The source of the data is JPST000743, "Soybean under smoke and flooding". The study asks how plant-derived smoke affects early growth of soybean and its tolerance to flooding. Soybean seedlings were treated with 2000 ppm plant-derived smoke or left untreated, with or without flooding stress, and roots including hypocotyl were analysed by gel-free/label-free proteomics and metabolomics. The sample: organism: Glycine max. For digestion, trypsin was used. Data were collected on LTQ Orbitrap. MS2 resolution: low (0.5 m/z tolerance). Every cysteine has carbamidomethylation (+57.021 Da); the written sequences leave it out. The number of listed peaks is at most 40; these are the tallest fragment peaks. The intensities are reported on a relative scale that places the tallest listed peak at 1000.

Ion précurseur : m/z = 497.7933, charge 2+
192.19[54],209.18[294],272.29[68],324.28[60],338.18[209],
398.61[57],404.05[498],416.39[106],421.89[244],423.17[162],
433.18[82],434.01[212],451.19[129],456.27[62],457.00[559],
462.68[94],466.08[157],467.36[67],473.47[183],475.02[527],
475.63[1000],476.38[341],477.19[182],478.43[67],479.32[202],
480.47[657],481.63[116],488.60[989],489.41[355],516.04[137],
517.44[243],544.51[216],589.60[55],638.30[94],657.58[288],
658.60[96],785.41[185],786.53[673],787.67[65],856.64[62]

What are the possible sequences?
AHEIAGLRK
Confidence in the match: 0.99
Other contenders: n/a

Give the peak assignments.
416.39 is y3; 473.47 is y4; 544.51 is y5; 657.58 is y6; 786.53 is y7; 462.68 is y8^2; 209.18 is b2; 338.18 is b3; 451.19 is b4; 456.27 is y4-NH3; 192.19 is b2-NH3; 433.18 is b4-H2O; 488.60 is prec-H2O^2; 658.60 is y6 isotope; 787.67 is y7 isotope

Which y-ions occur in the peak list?
y3, y4, y5, y6, y7 and y8.

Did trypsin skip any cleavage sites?
1 skipped, after R8.

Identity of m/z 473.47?
That's y4 at m/z 473.47, in other words the last 4 residues (GLRK), charge 1+.